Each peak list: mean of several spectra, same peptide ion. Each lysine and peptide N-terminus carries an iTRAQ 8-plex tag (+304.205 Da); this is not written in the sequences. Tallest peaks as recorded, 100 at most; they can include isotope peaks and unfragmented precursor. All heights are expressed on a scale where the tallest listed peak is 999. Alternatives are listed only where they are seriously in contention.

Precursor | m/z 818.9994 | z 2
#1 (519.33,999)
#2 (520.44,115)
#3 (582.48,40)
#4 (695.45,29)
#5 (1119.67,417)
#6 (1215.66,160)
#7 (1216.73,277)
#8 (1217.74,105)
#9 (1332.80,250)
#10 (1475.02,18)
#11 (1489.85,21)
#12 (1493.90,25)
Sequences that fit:
- VDPLVNLMK [90%]
PTMs: only the fixed ones; Share of listed intensity explained: 70%; Residues the ladder does not order: V1-D2, P3-N6, M8-K9
Marked peaks:
* 519.33 = b2
* 520.44 = b2 M+1
* 582.48 = y2
* 695.45 = y3
* 1215.66 = y8-H2O
* 1216.73 = y8-NH3
* 1217.74 = y8-NH3 M+1

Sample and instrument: Organism(s): Arabidopsis thaliana. Note that fragmentation was by CID. The fragment scans are low resolution (about ±0.5 m/z).